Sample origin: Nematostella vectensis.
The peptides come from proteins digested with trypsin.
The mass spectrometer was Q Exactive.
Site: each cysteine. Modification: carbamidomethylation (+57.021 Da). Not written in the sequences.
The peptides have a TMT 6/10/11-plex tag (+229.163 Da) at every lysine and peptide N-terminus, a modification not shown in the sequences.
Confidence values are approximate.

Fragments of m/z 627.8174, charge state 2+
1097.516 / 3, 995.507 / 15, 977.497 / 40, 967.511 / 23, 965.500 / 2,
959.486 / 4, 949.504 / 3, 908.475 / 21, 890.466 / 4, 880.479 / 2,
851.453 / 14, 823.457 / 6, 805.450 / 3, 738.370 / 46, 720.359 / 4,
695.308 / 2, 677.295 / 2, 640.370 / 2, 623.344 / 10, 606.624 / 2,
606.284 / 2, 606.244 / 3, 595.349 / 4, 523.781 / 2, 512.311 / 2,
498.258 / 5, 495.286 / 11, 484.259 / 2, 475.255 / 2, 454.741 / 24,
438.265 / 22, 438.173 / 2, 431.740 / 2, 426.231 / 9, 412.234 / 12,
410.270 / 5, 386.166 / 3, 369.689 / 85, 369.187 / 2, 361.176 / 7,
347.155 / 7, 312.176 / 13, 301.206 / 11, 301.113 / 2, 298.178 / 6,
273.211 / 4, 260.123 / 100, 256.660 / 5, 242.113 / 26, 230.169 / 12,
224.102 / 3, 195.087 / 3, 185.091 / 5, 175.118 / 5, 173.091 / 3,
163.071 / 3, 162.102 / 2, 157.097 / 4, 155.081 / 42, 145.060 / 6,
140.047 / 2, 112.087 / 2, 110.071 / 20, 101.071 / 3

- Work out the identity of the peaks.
  163.071	y2 +GS
260.123	y3 +P
347.155	y4 +S
301.206	b1 +A
438.265	b2 +H
495.286	b3 +G
623.344	b4 +Q
738.370	b5 +D
369.689	b5^2
851.453	b6 +L
426.231	b6^2
908.475	b7 +G
454.741	b7^2
995.507	b8 +S
498.258	b8^2
145.060	y2-H2O
242.113	y3-H2O
386.166	y5-H2O
720.359	b5-H2O
361.176	b5-NH3^2
890.466	b7-H2O
977.497	b8-H2O
273.211	a1
410.270	a2
595.349	a4
823.457	a6
880.479	a7
967.511	a8
155.081	internal-PG
157.097	internal-SP-CO
185.091	internal-SP
195.087	internal-HG
301.113	internal-GQD
438.173	internal-HGQD
101.071	immonium Q
110.071	immonium H
230.169	cleaved tag

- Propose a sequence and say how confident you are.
  1. AHGQDLGSPGS	high, 99%

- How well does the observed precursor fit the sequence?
  The error is -0.1 ppm relative to the theoretical m/z of 627.8174.

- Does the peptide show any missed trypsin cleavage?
  No site was missed.

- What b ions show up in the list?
  b1, b2, b3, b4, b5, b6, b7 and b8.